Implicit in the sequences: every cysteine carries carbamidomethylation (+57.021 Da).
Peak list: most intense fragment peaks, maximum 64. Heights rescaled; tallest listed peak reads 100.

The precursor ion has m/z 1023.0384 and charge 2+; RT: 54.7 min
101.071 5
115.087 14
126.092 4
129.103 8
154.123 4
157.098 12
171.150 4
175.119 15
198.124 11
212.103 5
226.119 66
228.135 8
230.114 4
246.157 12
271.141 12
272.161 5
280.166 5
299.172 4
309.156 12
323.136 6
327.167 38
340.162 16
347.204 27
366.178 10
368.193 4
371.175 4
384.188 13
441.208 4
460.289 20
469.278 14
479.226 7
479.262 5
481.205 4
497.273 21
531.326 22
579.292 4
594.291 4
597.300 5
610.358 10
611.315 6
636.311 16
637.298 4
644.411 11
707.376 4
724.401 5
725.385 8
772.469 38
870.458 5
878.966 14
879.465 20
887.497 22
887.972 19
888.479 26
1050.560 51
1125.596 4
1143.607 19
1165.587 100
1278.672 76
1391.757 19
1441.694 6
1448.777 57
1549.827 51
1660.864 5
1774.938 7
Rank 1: (carb)-LNPQTGLIDYDQLALTAR
Reliability: 85%
Lower-ranked matches: n/a
Modifications: carbamylation on the N-terminus
Elemental formula: C89H145N25O30
Monoisotopic mass: 2044.0589 Da
Mass error: +1.6 ppm
Explained intensity: 86%
Protein's organism: Mus musculus
Observed mass: 2044.062 Da
Stretches of unproven order: none
Assigned peaks:
mz,ion
175.119,y1 +R
246.157,y2 +A
347.204,y3 +T
460.289,y4 +L
531.326,y5 +A
644.411,y6 +L
772.469,y7 +Q
887.497,y8 +D
1050.560,y9 +Y
1165.587,y10 +D
1278.672,y11 +I
1391.757,y12 +L
1448.777,y13 +G
1549.827,y14 +T
1774.938,y16 +PQ
887.972,y16++
157.098,b1 +(carb)-L
271.141,b2 +N
368.193,b3 +P
597.300,b5 +QT
1660.864,y15-NH3
878.966,y16-H2O++
879.465,y16-NH3++
479.226,b4-NH3
579.292,b5-H2O
636.311,b6-H2O
637.298,b6-NH3
129.103,a1
198.124,internal PQ-CO
212.103,internal NP
226.119,internal PQ
230.114,internal QT
272.161,internal TGL
309.156,internal PQT-H2O
327.167,internal PQT
340.162,internal NPQ
384.188,internal PQTG
441.208,internal NPQT
497.273,internal PQTGL
610.358,internal PQTGLI
101.071,imm Q
888.479,y16++ iso1

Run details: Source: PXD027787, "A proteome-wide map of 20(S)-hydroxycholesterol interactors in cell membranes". The sample material stems from Mus musculus. Sample conditions: strain: NIH3T3; material: cell lysate; extract: biotinylated 20(S)-hydroxycholesterol probe pulldown. Protease for the digest: trypsin. Fragmentation | HCD.